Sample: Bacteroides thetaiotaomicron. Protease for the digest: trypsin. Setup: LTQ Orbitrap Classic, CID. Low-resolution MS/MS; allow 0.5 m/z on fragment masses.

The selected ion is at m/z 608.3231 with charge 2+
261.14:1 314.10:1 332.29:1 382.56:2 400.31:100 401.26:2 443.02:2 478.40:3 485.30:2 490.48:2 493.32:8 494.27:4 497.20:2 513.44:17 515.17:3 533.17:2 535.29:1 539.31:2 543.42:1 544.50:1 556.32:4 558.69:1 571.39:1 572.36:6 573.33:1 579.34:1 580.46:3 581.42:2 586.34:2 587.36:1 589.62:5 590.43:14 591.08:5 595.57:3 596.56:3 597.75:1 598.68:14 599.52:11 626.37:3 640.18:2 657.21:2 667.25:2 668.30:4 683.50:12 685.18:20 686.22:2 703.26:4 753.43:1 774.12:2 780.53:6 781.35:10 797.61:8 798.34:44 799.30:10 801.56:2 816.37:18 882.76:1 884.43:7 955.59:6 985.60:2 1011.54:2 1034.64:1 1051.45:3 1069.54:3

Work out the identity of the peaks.
400.31 -> y4; 513.44 -> y5 +I; 626.37 -> y6 +L; 683.50 -> y7 +G; 797.61 -> y8 +N; 884.43 -> y9 +S; 443.02 -> y9^2+; 955.59 -> y10 +A; 478.40 -> y10^2+; 533.17 -> b5; 590.43 -> b6 +G; 703.26 -> b7 +L; 816.37 -> b8 +I; 780.53 -> y8-17; 515.17 -> b5-18; 572.36 -> b6-18; 685.18 -> b7-18; 798.34 -> b8-18; 1051.45 -> b11-18; 799.30 -> b8-18 iso1

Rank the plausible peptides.
* EMASNGLIPGVK: very strong

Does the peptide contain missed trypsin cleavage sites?
No missed sites.

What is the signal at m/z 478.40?
m/z 478.40, ion y10^2+, the last 10 residues (ASNGLIPGVK), charge 2+.

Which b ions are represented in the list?
b5, b6, b7 and b8.